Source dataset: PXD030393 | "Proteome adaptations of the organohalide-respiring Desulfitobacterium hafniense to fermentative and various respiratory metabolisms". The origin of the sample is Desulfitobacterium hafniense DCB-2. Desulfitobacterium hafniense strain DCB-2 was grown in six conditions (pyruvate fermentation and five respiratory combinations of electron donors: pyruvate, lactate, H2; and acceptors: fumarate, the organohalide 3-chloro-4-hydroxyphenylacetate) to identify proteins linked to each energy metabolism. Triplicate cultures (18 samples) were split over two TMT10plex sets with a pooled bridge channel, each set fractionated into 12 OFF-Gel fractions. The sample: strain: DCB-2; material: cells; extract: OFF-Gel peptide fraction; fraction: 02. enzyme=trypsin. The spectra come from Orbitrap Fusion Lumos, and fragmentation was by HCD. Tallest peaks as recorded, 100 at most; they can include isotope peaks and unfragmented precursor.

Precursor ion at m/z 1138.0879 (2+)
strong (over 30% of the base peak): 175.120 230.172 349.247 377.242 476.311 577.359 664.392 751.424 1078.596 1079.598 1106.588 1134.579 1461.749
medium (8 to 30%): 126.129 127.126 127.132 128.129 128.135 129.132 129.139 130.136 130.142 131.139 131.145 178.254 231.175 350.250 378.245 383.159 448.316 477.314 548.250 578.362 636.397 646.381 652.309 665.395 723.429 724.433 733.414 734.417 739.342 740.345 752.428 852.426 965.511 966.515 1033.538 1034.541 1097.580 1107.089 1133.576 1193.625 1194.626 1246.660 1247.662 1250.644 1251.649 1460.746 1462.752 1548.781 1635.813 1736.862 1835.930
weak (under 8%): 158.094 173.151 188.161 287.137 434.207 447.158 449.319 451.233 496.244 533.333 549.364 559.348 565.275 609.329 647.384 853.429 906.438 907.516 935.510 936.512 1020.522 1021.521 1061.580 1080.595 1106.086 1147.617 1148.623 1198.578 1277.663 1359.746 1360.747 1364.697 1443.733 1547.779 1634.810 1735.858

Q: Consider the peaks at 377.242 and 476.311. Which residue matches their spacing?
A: Observed difference: 99.069. Matching residue: valine (V). Residue mass: 99.068.

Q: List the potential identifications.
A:
1. [+229.1629]-FVTSSPSM[+15.9949]DILISSNFER, probability 99%

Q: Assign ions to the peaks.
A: y1 +R = 175.120; y3 +FE = 451.233; y4 +N = 565.275; y5 +S = 652.309; y6 +S = 739.342; y7 +I = 852.426; y8 +L = 965.511; y9 +I = 1078.596; y10 +D = 1193.625; b1 +[+229.1629]-F = 377.242; b2 +V = 476.311; b3 +T = 577.359; b4 +S = 664.392; b5 +S = 751.424; b7 +PS = 935.510; y1-NH3 = 158.094; y2-NH3 = 287.137; y3-NH3 = 434.207; y4-NH3 = 548.250; y9-NH3 = 1061.580; y13-CH4SO = 1460.746; y14-CH4SO = 1547.779; y15-CH4SO = 1634.810; y16-CH4SO = 1735.858; b3-H2O = 559.348; b4-H2O = 646.381; b5-H2O = 733.414; b9-CH4SO = 1133.576; b10-CH4SO = 1246.660; b11-CH4SO = 1359.746; a1 = 349.247; a2 = 448.316; a3 = 549.364; a4 = 636.397; a5 = 723.429; a7 = 907.516; p-CH4SO 2+ = 1106.086; int. PSM[+15.9949]D = 447.158; tag ion = 230.172; reporter = 126.129; reporter = 127.126; reporter = 127.132; reporter = 128.129; reporter = 128.135; reporter = 129.132; reporter = 129.139; reporter = 130.136; reporter = 130.142; reporter = 131.139; reporter = 131.145; tag ion M+1 = 231.175; a1 M+1 = 350.250; b1 M+1 = 378.245; a2 M+1 = 449.319; b2 M+1 = 477.314; b3 M+1 = 578.362; b4-H2O M+1 = 647.384; b4 M+1 = 665.395; a5 M+1 = 724.433; b5-H2O M+1 = 734.417; y6 M+1 = 740.345; b5 M+1 = 752.428; y7 M+1 = 853.429; b7 M+1 = 936.512; y8 M+1 = 966.515; y9 M+1 = 1079.598; y9 M+2 = 1080.595; b9-CH4SO M+1 = 1134.579; y10 M+1 = 1194.626; b10-CH4SO M+1 = 1247.662; b11-CH4SO M+1 = 1360.747; y14-CH4SO M+1 = 1548.781

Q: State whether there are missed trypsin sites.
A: Missed cleavages: none.

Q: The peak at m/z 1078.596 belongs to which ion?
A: Identity of m/z 1078.596: y9 - the last 9 residues (ILISSNFER), charge 1+.

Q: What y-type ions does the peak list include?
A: y1, y3, y4, y5, y6, y7, y8, y9 and y10.